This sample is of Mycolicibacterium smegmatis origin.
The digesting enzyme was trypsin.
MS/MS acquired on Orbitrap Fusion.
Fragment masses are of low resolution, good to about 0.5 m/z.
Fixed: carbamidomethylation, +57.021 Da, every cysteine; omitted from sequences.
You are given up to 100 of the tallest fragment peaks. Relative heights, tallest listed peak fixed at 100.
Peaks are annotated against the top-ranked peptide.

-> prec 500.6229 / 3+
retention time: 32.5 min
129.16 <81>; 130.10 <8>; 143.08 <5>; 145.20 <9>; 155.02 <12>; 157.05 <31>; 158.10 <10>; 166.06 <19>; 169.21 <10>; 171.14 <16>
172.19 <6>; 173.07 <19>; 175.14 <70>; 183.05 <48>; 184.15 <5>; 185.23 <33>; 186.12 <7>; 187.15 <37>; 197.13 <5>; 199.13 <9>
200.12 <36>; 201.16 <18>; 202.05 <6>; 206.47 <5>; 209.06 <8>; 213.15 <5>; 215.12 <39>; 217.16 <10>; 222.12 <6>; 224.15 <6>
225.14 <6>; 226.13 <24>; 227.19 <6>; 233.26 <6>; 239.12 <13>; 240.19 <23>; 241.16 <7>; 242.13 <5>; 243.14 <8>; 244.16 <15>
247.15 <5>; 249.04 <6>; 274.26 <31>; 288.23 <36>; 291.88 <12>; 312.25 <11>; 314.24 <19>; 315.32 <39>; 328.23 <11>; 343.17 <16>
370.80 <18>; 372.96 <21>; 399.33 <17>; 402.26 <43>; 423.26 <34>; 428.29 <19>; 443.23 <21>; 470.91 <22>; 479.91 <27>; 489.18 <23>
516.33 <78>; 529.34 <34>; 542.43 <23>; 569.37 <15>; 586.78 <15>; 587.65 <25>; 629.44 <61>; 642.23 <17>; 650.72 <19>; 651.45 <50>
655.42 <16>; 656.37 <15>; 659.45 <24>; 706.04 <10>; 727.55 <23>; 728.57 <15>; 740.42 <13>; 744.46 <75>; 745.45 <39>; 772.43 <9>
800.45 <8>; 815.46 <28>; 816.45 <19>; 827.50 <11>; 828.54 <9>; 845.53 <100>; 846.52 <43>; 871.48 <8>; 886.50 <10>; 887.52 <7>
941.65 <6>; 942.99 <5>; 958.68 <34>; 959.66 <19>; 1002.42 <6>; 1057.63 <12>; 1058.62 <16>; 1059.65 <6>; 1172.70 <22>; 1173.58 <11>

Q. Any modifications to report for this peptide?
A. No, none to report.

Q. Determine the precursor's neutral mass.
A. A neutral mass of 1498.847 Da follows from (m/z − 1.00728) × 3.

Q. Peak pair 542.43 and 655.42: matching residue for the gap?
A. Between the peaks lies a gap of 112.99, matching leucine or isoleucine (L/I), for which the residue mass is 113.08.

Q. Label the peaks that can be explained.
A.
  175.14 y1 +R
  274.26 y2 +V
  402.26 y3 +K
  516.33 y4 +N
  629.44 y5 +L
  315.32 y5^2
  744.46 y6 +D
  372.96 y6^2
  845.53 y7 +T
  423.26 y7^2
  958.68 y8 +L
  479.91 y8^2
  1057.63 y9 +V
  529.34 y9^2
  1172.70 y10 +D
  586.78 y10^2
  200.12 b2 +AQ
  443.23 b4 +KD
  222.12 b4^2
  542.43 b5 +V
  655.42 b6 +L
  871.48 b8 +TD
  157.05 y1-H2O
  827.50 y7-H2O
  941.65 y8-NH3
  706.04 y12-H2O^2
  328.23 b3 or b6^2
  745.45 y6 isotope
  846.52 y7 isotope
  959.66 y8 isotope
  1173.58 y10 isotope

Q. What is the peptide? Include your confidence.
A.
#1 AQKDVLTDLNKVR	99%

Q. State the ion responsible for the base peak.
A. The peak at m/z 845.53 belongs to y7, i.e. the last 7 residues (TDLNKVR), charge 1+.